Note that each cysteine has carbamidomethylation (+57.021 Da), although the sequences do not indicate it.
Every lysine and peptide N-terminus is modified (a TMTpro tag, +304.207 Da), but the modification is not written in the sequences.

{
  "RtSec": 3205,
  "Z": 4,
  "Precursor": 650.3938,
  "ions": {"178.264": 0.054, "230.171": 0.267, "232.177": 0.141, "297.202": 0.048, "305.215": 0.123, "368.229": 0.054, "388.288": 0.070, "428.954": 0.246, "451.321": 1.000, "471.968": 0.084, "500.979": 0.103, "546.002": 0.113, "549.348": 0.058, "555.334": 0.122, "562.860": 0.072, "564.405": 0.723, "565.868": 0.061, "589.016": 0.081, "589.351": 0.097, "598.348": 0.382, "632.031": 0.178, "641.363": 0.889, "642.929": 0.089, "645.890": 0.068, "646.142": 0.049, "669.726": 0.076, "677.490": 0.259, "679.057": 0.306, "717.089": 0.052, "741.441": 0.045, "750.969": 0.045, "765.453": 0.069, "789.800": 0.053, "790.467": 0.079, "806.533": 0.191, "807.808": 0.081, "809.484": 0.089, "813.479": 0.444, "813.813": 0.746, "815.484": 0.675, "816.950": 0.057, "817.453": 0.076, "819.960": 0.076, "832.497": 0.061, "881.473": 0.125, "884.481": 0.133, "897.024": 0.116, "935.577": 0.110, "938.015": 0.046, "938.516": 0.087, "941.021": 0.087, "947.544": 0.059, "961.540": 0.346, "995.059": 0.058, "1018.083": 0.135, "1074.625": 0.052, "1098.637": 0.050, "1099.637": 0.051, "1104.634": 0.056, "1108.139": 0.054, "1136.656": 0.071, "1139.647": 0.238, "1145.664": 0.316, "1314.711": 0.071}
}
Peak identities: 451.321 -> y1 +K, 564.405 -> y2 +L, 677.490 -> y3 +L, 806.533 -> y4 +E, 935.577 -> y5 +E, 1098.637 -> y6 +Y, 1314.711 -> y8 +ES, 642.929 -> b3^2 +KKD, 428.954 -> b3^3, 471.968 -> b4^3 +E, 750.969 -> b5^2 +S, 500.979 -> b5^3, 832.497 -> b6^2 +Y, 555.334 -> b6^3, 897.024 -> b7^2 +E, 598.348 -> b7^3, 961.540 -> b8^2 +E, 641.363 -> b8^3, 1018.083 -> b9^2 +L, 679.057 -> b9^3, 1074.625 -> b10^2 +L, 645.890 -> precursor-H2O^4, 646.142 -> precursor-NH3^4, 305.215 -> intact tag, 1099.637 -> y6+i
Possible peptides:
  KKDESYEELLK | 0.99
Chemical formula: C93[13C]28H200N18[15N]8O34
Calculated mass: 2597.5422 Da
Precursor mass error: +1.5 ppm
Matched intensity: 52%
Bonds covered: 8 of 10
Taxon: Mus musculus
Stretches of unproven order: K1-D3

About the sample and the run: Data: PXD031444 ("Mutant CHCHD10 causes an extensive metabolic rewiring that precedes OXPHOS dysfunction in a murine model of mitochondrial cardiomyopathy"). Derived from Mus musculus. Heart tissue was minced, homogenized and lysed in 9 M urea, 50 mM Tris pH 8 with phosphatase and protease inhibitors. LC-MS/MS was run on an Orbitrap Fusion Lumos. Recorded for this sample: material: heart. The digestion used trypsin. Data were collected with HCD fragmentation on Orbitrap Fusion Lumos.